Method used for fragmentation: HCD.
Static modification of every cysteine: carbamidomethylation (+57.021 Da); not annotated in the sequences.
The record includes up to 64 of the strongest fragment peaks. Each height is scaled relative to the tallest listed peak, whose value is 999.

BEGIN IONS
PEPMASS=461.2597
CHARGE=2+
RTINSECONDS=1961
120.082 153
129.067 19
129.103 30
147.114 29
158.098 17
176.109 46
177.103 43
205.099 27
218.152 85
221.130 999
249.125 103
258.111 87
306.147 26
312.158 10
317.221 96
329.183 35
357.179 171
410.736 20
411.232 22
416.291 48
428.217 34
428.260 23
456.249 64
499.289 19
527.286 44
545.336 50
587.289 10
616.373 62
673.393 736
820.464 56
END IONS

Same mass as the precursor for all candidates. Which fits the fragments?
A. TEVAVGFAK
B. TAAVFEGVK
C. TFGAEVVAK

TFGAEVVAK, choice C. Tally of matched b and y ions: 4 for A, 3 for B and 11 for C.

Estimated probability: 0.99
Marked peaks:
| m/z | ion |
|---|---|
| 120.08 | Imm-F |
| 129.07 | int(GA) |
| 129.10 | y(1)-H2O |
| 147.11 | y(1) |
| 177.10 | int(FG-CO) |
| 205.10 | int(FG) |
| 218.15 | y(2) |
| 221.13 | a(2) |
| 249.13 | b(2) |
| 258.11 | int(GAE) |
| 306.15 | b(3) |
| 317.22 | y(3) |
| 357.18 | int(GAEV) |
| 410.74 | y(8)(2+) |
| 416.29 | y(4) |
| 545.34 | y(5) |
| 587.29 | b(6)-H2O |
| 616.37 | y(6) |
| 673.39 | y(7) |
| 820.46 | y(8) |